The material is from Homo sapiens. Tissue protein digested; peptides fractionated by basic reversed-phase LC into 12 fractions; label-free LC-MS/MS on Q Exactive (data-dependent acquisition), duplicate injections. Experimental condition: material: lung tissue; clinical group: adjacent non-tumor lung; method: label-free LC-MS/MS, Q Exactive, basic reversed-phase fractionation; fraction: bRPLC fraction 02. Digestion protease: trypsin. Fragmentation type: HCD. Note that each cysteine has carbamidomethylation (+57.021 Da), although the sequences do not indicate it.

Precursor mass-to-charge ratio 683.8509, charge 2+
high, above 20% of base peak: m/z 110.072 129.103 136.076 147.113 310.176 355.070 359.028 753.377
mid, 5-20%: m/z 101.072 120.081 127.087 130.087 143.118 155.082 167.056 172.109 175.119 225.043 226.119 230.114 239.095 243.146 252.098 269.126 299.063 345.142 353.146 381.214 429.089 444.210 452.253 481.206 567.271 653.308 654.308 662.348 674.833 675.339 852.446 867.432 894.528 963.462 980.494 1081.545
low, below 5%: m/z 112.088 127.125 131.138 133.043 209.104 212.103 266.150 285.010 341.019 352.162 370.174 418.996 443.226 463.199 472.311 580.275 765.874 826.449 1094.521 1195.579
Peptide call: [Carbamyl]-KNTQVVSDAAYK, near certain, 99%
Modifications: carbamylation on the N-terminus
Elemental formula: C58H95N17O21
Mass error: -1.2 ppm
Matched intensity: 53%
Precursor neutral mass: 1365.687 Da
Order not shown by the fragments: none
Peak assignments: y1 (147.113), y2 (310.176), y3 (381.214), y4 (452.253), y5 (567.271), y6 (654.308), y7 (753.377), y8 (852.446), y9 (980.494), y10 (1081.545), y11 (1195.579), b1 (172.109), y1-H2O (129.103), y1-NH3 (130.087), y9-NH3 (963.462), b2-NH3 (269.126), b3-NH3 (370.174), precursor-NH3^2 (675.339), internal-SDAA (345.142), internal-NTQV (443.226), immonium Q (101.072), immonium Y (136.076)